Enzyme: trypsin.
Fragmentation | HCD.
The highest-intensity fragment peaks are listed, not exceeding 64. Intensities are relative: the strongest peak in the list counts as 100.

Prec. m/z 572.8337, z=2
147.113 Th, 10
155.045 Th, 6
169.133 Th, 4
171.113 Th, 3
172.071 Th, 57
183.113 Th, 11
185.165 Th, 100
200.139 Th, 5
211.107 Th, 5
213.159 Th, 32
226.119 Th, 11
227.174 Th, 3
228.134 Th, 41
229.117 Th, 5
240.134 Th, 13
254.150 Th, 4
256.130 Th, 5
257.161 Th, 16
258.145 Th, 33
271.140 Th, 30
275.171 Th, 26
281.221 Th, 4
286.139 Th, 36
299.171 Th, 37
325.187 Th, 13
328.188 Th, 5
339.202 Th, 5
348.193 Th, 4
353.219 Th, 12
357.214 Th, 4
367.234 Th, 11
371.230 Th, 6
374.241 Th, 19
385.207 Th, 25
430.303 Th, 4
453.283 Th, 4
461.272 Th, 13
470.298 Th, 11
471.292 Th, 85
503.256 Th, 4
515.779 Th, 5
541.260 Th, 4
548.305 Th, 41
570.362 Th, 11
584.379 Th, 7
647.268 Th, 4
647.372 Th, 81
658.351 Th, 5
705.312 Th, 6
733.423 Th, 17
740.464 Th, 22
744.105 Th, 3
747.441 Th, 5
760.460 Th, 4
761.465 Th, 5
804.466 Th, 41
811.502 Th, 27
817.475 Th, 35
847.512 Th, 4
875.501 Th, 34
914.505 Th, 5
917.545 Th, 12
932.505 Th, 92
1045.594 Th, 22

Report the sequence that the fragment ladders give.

The precursor ion (m/z 572.8337, charge 2+) has a neutral mass of 1143.653 Da.

y series, C-terminal residue first, counted from water plus a proton (19.018):
y1 147.113: +128.095 = K
y2 275.171: +128.058 = Q
y3 374.241: +99.070 = V
y4 461.272: +87.031 = S
y5 548.305: +87.033 = S
y6 647.372: +99.067 = V
y7 760.460: +113.088 = L/I
y8 817.475: +57.015 = G
y9 932.505: +115.030 = D
y10 1045.594: +113.089 = L/I
Between the last y ion and the whole peptide (MH+): 99.07 = V

b ladder, read from the N-terminal end, beginning with a proton (1.007):
b2 213.159: +212.152 = a gap that could be L/I + V
b3 328.188: +115.029 = D
b4 385.207: +57.019 = G

We match the spectrum to VLDGIVSSVQK, calculated mass 1143.650 Da. These steps cannot tell L from I.

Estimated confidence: almost certain, 99%
Peak annotations:
y1: 147.113
int(GI): 171.113
a2: 185.165
int(VQ-CO): 200.139
b2: 213.159
int(VQ): 228.134
int(LD): 229.117
y2-H2O: 257.161
y2-NH3: 258.145
y2: 275.171
int(LDG): 286.139
b3: 328.188
y3-NH3: 357.214
y3: 374.241
b4: 385.207
y4: 461.272
y5: 548.305
y6: 647.372
y7: 760.460
y8: 817.475
y9: 932.505
y10: 1045.594
Further peaks fit a co-eluting peptide: GNVAGVAM[Oxidation]GLIK, charge 2, m/z 573.32; its peaks: b2 172.071, b3 271.140, y4 430.303, y7 747.441, y8 804.466, y9 875.501